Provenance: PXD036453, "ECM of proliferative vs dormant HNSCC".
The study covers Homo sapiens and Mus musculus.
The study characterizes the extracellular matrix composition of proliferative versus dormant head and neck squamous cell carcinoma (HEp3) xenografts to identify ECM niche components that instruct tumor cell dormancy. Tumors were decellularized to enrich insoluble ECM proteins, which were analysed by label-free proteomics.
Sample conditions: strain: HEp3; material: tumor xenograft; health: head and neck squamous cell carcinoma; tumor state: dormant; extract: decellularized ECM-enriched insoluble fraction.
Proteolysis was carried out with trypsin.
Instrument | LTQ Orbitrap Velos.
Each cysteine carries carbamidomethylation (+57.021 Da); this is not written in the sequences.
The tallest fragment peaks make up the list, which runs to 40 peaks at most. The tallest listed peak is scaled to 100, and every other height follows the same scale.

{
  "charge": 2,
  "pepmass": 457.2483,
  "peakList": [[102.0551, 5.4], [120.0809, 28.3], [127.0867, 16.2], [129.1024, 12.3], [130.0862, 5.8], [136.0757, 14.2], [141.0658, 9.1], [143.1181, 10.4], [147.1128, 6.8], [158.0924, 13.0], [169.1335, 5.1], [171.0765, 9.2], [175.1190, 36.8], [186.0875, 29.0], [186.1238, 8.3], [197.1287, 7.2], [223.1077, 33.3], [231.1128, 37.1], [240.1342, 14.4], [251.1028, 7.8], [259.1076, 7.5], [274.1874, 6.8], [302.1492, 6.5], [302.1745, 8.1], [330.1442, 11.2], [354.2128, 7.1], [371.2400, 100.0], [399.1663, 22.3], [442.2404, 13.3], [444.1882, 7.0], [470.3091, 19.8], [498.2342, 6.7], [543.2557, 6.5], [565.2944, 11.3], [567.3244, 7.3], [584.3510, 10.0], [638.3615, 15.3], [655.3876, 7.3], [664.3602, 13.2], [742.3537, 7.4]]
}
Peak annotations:
175.1190,y1
274.1874,y2
371.2400,y3
470.3091,y4
584.3510,y5
655.3876,y6
259.1076,b2
330.1442,b3
444.1882,b4
543.2557,b5
158.0924,y1-NH3
354.2128,y3-NH3
567.3244,y5-NH3
638.3615,y6-NH3
231.1128,a2
302.1492,a3
169.1335,int. VP-CO
186.0875,int. AN
197.1287,int. VP
120.0809,Imm-F
Proposed peptide: (-17.03)-QFANVPVR - very high, 99%
Elemental formula: C42H64N12O11
Calculated monoisotopic mass: 912.4818 Da
Intensity explained: 61%
Cleavages seen: 6 of 7
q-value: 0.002
Species: Mus musculus
Neutral mass: 912.482 Da